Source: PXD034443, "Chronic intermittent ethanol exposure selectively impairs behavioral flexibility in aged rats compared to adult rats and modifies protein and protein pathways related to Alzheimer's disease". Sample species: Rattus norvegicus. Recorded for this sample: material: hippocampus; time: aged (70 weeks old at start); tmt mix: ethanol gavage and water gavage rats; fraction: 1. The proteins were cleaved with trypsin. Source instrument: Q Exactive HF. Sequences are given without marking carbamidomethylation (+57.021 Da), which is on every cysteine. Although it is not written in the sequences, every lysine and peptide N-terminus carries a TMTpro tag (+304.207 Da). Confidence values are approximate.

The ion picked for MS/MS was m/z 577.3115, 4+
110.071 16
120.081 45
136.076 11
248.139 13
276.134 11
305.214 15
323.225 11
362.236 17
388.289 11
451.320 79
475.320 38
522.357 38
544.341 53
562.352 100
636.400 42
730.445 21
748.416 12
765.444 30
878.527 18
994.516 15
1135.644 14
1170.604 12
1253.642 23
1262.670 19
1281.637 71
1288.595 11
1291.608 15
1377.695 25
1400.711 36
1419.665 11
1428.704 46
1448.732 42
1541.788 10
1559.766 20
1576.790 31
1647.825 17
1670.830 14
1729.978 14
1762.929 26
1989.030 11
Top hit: GLSPAQADSQFLENAK + a sodium ion in place of a proton (+21.982 Da) (site open)
Conf.: probable, 90%
Next best: none found
Organism: Rattus norvegicus
Identified fragments: 120.081 [immonium F]; 248.139 [internal-QF-CO]; 276.134 [internal-QF]; 305.214 [tag ion]; 362.236 [b1]; 451.320 [y1]; 475.320 [b2]; 522.357 [y2]; 544.341 [b3-H2O]; 562.352 [b3]; 636.400 [y3]; 730.445 [b5]; 748.416 [y4-NH3]; 765.444 [y4]; 878.527 [y5]; 1135.644 [y7-H2O]; 1253.642 [a10]; 1281.637 [b10]; 1377.695 [y9]; 1400.711 [a11]; 1428.704 [b11]; 1448.732 [y10]; 1541.788 [b12]; 1559.766 [y11-NH3]; 1576.790 [y11]; 1647.825 [y12]; 1670.830 [b13]